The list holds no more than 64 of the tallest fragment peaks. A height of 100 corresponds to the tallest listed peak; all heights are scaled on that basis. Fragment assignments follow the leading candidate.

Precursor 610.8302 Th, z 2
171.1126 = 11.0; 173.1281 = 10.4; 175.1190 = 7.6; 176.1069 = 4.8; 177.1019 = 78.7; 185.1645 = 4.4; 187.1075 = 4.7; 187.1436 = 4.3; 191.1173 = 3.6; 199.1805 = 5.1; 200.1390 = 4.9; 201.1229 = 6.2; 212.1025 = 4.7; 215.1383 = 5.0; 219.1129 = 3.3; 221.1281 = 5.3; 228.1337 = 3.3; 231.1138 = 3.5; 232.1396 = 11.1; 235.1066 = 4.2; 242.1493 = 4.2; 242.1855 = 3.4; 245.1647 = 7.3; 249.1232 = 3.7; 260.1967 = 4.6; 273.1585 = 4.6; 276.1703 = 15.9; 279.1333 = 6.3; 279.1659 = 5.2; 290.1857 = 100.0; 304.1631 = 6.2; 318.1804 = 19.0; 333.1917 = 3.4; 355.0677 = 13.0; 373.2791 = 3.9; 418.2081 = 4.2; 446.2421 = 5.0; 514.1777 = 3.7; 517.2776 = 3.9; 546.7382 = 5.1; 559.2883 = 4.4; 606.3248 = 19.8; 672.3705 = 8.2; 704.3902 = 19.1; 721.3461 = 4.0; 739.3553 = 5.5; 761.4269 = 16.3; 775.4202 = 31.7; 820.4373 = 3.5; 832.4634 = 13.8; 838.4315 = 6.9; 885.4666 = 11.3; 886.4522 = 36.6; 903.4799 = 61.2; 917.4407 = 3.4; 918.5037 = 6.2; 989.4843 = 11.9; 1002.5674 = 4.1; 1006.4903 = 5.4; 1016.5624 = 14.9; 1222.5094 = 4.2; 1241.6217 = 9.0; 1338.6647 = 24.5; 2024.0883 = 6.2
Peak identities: a1+ at 177.10; int(LQ) at 242.15; y2-H2O+ at 242.19; y2+ at 260.20; a2+ at 290.19; b2+ at 318.18; y3+ at 373.28; b3+ at 446.24; b4+ at 517.28; y7+ at 775.42; y8-H2O+ at 885.47; y8-NH3+ at 886.45; y8+ at 903.48; y9+ at 1016.56
Best candidate: [Carbamidomethyl]-FLQASEDLLK
P(correct): 85%
PTMs: carbamidomethylation on the N-terminus
Precursor error: +0.8 ppm
Cleavages seen: 6 of 9
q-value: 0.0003
Observed mass: 1219.646 Da
Residues whose order the peaks leave open: S5-D7, L9-K10

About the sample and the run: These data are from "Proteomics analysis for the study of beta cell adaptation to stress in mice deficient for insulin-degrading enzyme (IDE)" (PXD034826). Sample: Mus musculus. Sample details: strain: NOD; material: pancreatic islets. The digestion used trypsin. These spectra were measured on timsTOF. Multiply charged fragments may be listed at their singly charged m/z, since the data were charge-deconvoluted.